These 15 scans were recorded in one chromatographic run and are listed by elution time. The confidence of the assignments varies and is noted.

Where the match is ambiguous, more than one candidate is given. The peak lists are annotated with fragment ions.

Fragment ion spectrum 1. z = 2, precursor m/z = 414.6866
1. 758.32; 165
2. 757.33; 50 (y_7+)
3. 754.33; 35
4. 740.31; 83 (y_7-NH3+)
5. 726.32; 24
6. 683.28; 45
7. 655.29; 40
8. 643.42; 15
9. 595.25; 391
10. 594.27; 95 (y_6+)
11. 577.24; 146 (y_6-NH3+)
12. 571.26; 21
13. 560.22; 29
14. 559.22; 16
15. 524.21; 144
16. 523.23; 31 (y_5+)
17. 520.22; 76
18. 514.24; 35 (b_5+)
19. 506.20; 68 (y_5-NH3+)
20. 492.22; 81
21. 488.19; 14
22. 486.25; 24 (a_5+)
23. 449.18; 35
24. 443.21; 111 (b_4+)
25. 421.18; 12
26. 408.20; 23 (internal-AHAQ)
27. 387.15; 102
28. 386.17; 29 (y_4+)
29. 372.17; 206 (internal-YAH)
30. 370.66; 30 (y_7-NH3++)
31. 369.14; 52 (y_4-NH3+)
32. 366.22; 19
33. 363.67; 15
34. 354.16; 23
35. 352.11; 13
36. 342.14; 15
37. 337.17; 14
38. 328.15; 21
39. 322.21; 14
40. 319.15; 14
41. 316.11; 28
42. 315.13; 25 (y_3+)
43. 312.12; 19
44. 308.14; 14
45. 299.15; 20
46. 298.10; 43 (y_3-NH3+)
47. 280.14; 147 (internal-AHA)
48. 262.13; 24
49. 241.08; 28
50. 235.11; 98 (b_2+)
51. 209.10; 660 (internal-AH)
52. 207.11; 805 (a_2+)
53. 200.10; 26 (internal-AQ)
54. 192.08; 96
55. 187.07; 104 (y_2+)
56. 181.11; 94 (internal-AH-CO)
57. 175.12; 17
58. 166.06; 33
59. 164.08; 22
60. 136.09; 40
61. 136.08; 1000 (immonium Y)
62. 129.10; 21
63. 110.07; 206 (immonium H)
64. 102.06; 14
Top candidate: AYAHAQE(-h2o)G
Confidence in the match: very likely
Lower-ranked matches: none in contention
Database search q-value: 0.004

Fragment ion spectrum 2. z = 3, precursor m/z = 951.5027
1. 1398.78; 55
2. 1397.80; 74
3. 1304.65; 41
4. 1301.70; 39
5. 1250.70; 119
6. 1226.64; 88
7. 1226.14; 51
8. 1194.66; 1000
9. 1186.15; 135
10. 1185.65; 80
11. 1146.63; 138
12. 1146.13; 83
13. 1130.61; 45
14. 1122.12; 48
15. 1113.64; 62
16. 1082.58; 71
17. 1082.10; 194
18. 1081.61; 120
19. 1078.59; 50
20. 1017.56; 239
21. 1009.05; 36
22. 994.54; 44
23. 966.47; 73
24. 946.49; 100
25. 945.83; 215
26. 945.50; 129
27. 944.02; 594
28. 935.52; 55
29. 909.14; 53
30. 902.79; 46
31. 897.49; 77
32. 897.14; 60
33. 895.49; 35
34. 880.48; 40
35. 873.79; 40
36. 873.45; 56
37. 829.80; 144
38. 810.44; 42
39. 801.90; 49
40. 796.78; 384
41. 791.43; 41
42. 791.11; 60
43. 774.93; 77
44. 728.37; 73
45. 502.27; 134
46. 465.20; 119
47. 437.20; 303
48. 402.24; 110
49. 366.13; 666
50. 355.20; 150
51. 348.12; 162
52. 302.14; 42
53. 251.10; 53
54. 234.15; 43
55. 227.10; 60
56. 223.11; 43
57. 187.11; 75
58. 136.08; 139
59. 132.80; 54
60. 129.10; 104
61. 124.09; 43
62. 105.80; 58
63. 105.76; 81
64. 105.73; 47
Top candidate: no reliable match

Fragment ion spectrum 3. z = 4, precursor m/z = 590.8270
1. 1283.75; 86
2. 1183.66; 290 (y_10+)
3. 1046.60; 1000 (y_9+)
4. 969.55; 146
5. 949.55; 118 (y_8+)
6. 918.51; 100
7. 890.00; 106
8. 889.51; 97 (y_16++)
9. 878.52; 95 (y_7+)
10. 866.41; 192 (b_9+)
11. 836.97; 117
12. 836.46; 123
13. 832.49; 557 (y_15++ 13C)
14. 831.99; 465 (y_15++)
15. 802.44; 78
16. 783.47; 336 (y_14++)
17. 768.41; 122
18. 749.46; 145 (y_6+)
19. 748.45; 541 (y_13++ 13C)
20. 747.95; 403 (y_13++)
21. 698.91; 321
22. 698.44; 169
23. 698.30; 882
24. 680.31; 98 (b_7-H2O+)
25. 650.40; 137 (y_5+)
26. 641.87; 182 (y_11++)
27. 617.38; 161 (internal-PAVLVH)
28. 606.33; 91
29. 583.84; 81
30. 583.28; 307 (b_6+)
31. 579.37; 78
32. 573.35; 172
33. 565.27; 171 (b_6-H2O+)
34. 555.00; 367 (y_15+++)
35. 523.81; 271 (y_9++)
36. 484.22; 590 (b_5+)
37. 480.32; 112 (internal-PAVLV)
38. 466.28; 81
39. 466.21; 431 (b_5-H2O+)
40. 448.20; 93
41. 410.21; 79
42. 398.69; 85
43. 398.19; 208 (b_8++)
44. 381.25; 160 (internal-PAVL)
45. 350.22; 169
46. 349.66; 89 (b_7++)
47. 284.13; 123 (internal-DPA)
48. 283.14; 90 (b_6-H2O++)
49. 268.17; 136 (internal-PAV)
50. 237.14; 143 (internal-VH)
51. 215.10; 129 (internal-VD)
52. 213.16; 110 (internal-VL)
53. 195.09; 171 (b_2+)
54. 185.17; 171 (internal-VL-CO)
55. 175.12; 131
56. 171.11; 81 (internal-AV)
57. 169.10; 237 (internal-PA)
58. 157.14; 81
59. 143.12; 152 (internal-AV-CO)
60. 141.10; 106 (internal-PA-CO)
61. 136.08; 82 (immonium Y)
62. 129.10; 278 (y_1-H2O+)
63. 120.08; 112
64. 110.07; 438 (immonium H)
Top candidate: HGSTTVDPAVLVHPAEVALYK(fo)K
Confidence in the match: likely
Lower-ranked matches: none in contention

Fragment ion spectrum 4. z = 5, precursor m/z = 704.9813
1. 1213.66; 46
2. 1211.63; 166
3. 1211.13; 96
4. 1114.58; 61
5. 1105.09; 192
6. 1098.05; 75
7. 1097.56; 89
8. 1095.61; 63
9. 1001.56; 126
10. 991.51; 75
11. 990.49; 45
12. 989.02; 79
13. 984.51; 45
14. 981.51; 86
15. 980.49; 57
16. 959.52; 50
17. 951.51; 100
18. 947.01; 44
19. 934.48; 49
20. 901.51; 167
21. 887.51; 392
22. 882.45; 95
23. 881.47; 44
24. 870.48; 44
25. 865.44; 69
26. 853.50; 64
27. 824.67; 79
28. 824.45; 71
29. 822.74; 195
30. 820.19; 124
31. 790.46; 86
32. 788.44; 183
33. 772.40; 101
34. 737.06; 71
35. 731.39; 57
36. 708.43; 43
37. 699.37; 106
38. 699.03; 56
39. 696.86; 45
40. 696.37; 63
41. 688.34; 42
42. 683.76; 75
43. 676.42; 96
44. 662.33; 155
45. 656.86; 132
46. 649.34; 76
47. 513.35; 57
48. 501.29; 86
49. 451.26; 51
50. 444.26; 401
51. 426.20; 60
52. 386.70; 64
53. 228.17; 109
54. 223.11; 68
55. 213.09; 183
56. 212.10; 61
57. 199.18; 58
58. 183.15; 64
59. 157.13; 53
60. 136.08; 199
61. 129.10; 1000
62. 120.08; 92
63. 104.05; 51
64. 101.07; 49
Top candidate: unassigned

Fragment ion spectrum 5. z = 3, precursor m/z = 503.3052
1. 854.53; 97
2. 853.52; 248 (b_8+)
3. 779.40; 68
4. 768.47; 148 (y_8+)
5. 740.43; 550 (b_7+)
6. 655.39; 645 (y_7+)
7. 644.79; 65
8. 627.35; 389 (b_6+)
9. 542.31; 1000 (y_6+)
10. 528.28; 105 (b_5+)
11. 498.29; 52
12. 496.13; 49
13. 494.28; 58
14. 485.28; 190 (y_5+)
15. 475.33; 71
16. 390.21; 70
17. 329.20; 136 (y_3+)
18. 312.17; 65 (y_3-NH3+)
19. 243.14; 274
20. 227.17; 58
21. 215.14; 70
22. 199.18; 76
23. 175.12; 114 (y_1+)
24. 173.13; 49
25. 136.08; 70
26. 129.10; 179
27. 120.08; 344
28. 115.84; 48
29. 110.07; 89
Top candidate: NKGVD(me)VLILGGVGPR
Confidence in the match: likely
Lower-ranked matches: NK(me)GVDVLILGGVGPR - long shot
Too few site-determining ions to place the modification firmly.

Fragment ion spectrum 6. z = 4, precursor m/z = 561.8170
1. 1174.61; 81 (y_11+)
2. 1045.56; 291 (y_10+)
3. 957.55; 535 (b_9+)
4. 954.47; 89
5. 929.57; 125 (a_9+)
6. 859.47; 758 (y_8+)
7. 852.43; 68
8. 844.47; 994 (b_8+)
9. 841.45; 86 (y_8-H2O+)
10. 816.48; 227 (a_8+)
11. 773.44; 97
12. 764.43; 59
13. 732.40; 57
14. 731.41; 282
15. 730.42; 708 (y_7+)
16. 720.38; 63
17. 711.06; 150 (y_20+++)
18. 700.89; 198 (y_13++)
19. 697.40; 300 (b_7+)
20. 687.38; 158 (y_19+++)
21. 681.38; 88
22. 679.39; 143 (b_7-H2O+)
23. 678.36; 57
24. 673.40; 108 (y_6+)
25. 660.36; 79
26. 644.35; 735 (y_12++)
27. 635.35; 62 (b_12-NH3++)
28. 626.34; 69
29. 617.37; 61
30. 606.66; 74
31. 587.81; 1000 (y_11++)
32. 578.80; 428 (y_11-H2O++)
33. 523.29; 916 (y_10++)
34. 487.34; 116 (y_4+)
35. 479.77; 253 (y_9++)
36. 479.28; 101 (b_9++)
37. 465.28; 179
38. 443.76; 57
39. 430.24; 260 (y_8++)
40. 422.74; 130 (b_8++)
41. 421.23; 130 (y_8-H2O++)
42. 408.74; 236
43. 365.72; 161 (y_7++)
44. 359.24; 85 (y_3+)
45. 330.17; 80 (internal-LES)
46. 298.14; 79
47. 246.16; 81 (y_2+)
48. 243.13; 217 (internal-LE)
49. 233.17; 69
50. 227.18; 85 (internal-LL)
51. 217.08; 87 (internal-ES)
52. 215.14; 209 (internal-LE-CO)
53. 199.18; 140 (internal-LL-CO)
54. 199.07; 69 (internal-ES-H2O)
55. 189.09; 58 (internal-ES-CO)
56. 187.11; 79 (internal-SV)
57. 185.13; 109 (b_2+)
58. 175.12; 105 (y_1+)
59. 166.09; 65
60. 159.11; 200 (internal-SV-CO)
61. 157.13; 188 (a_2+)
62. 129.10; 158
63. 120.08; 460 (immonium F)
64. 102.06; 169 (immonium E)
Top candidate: LATR(me)GPSFLLESVEGGEKLAR
Confidence in the match: likely
Lower-ranked matches: none in contention

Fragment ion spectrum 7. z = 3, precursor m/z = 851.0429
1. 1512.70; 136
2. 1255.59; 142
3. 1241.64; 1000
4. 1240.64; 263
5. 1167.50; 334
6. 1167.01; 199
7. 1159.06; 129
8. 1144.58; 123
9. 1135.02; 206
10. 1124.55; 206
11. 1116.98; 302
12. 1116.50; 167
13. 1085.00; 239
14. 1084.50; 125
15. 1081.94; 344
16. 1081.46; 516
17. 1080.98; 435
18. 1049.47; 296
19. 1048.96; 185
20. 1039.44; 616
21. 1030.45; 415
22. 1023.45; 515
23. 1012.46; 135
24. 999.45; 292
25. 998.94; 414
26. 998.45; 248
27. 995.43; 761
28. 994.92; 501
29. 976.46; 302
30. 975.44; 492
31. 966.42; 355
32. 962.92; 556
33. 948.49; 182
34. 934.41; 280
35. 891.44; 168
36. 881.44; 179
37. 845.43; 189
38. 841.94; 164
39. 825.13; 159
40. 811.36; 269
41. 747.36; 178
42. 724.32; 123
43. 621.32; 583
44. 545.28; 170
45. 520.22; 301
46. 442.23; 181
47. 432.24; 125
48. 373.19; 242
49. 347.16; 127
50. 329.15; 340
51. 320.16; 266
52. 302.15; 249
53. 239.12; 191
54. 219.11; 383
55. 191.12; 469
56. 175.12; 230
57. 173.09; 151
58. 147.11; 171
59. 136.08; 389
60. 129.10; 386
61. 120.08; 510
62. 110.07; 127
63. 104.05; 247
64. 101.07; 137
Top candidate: unassigned

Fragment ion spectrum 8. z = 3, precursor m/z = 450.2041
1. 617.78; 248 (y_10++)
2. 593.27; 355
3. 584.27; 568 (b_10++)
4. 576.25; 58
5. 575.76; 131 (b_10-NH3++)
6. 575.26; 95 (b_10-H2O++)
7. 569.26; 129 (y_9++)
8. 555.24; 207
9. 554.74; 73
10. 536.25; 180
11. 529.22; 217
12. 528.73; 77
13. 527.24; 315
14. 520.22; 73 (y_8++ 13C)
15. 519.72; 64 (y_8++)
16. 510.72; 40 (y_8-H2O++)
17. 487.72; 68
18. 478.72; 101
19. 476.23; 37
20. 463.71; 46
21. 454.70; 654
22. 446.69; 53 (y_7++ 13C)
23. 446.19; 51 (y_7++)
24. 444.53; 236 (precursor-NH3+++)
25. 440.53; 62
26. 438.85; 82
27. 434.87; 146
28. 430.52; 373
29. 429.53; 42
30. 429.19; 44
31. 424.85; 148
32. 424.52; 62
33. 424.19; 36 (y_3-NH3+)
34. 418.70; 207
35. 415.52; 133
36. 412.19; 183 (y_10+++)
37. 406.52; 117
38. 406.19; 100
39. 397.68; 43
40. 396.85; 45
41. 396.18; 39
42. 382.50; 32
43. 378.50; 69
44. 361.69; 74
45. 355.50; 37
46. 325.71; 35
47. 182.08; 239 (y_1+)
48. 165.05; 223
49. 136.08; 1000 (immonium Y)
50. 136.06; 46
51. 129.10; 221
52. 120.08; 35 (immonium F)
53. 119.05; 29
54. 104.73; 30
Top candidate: NPVFSLPDMKY with a calcium ion in place of two protons (+37.947 Da); the site is not settled
Confidence in the match: very likely
Lower-ranked matches: none in contention

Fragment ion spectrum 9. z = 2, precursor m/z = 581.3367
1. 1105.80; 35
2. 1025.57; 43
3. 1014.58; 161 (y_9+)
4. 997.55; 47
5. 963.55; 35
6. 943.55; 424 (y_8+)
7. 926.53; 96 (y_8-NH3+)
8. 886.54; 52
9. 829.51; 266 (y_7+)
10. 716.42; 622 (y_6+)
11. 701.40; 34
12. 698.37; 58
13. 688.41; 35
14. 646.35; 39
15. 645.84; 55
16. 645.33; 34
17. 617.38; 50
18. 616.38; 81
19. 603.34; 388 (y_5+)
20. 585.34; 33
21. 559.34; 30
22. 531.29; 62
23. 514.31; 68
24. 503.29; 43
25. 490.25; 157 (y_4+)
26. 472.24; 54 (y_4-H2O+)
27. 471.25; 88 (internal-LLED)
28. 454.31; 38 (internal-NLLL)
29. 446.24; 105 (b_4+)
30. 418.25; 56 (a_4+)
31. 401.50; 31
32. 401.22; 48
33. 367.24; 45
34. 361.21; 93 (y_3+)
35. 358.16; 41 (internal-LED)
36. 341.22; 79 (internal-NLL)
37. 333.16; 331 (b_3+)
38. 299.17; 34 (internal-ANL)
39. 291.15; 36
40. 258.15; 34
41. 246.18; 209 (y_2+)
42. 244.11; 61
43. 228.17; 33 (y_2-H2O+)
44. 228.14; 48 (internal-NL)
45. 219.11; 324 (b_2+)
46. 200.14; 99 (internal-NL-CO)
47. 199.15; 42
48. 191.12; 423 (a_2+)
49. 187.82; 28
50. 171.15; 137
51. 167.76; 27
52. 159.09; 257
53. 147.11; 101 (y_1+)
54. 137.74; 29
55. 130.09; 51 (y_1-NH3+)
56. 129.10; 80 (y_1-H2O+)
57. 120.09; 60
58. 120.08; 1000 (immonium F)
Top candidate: FANLLLEDVK
Confidence in the match: very likely
Lower-ranked matches: none in contention
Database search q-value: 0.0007

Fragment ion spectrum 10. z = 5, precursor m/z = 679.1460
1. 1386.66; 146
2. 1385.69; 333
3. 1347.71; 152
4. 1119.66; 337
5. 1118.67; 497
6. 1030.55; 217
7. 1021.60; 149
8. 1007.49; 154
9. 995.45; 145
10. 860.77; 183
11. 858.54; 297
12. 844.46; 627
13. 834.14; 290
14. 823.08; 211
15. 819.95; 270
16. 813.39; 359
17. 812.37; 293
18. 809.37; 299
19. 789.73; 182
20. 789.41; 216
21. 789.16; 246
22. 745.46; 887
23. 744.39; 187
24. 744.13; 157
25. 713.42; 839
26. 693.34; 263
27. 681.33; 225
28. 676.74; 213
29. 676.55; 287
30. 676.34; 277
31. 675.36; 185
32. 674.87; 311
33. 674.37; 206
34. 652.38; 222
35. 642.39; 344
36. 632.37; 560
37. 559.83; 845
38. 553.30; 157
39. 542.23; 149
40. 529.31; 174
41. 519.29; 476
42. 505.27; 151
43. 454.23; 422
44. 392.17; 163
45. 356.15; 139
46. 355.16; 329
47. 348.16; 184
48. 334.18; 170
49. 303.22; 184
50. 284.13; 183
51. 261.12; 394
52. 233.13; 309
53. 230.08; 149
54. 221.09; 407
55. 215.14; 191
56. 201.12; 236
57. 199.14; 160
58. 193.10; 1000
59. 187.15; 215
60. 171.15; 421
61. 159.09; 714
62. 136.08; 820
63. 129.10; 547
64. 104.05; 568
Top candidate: unidentified

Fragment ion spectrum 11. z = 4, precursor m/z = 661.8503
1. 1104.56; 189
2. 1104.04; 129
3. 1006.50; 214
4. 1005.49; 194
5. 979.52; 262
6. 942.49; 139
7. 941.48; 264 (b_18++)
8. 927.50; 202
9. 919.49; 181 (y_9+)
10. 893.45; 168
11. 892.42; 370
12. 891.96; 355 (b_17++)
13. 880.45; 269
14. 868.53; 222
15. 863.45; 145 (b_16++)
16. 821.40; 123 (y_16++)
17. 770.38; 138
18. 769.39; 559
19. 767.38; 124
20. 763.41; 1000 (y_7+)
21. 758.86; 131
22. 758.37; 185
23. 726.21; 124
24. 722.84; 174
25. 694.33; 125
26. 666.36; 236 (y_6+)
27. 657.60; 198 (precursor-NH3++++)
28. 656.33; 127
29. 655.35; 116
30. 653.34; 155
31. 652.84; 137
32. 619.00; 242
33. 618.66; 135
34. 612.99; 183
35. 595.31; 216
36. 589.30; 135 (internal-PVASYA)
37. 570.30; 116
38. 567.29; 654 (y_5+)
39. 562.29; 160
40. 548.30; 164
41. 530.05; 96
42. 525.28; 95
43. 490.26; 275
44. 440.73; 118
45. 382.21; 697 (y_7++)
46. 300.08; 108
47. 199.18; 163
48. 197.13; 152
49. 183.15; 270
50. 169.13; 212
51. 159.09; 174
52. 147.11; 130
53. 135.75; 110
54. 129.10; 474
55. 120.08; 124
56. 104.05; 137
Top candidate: KPIPPILEDLAQTVGDGVPVASYAR + a calcium ion in place of two protons (+37.947 Da) (site open)
Confidence in the match: toss-up
Lower-ranked matches: none in contention

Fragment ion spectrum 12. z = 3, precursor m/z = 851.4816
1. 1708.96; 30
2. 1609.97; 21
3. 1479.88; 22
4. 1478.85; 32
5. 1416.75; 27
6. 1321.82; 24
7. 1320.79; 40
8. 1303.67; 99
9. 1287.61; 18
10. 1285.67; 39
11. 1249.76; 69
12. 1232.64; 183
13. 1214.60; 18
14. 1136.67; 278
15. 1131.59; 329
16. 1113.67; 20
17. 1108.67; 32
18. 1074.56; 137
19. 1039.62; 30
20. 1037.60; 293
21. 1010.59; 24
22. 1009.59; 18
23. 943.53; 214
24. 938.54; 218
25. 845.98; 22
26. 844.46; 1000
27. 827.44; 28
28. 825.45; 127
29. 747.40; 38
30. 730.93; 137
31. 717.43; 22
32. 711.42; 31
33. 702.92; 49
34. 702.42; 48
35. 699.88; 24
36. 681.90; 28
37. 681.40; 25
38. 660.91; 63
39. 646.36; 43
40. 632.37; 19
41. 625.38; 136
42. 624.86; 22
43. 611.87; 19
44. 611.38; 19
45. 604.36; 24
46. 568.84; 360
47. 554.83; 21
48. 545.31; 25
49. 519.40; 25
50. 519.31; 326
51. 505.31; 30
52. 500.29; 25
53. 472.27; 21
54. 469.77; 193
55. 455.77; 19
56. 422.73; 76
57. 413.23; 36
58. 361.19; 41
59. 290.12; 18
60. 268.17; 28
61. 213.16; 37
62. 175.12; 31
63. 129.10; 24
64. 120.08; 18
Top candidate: unassigned

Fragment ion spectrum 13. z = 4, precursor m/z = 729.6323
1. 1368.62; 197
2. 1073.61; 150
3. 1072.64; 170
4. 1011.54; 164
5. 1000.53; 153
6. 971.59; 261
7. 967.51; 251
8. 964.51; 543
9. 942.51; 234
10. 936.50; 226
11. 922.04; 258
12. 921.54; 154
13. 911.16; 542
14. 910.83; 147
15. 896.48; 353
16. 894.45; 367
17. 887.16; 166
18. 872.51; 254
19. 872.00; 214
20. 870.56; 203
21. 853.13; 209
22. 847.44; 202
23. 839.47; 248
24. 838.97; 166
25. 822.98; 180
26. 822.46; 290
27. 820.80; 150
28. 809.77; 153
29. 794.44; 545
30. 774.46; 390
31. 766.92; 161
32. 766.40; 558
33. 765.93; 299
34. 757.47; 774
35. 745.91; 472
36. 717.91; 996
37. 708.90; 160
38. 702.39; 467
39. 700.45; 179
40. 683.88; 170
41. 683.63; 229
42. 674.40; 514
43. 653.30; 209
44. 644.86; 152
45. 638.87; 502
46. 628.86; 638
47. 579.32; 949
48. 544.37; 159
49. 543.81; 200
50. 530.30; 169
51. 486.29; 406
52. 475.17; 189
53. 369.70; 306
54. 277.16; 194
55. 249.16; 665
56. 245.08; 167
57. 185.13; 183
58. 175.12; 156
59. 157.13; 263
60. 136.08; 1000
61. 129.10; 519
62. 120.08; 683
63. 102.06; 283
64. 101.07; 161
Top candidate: not identified

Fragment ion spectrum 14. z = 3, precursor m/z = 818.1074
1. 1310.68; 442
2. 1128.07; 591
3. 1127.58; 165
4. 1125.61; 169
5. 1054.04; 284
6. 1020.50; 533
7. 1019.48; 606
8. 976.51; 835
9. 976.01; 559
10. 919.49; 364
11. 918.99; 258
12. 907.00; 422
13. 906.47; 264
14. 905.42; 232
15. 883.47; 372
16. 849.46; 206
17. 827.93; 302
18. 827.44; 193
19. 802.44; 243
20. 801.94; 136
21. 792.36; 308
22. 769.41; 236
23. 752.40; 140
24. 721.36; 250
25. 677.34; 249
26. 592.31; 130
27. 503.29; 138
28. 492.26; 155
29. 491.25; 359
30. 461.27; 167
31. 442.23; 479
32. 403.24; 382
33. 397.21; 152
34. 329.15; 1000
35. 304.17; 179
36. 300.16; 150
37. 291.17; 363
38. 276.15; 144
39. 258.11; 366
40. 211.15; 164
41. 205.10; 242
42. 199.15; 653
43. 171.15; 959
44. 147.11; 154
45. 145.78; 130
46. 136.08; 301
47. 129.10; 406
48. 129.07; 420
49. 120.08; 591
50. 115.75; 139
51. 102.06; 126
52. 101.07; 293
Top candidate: unidentified

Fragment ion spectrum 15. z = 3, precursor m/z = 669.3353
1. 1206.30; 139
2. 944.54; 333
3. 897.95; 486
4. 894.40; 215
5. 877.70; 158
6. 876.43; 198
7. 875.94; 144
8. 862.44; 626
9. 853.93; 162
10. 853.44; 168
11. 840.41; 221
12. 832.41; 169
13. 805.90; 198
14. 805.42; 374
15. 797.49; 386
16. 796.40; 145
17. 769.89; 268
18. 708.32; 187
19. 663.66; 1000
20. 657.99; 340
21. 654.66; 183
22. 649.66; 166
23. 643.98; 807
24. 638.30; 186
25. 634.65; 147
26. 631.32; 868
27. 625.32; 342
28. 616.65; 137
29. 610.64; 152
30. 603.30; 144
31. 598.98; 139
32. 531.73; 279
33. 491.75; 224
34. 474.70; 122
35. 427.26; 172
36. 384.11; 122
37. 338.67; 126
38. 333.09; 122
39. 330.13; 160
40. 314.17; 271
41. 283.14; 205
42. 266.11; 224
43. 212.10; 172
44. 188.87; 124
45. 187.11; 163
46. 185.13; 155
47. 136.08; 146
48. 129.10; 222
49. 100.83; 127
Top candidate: no peptide assigned

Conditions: Sample from Desulfofundulus sp. TPOSR. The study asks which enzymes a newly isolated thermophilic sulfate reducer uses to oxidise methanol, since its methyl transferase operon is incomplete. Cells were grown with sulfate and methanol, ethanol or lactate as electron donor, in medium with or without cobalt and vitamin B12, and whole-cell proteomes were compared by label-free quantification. Enzyme: trypsin. MS instrument: Orbitrap Exploris 480 | fragmentation: HCD.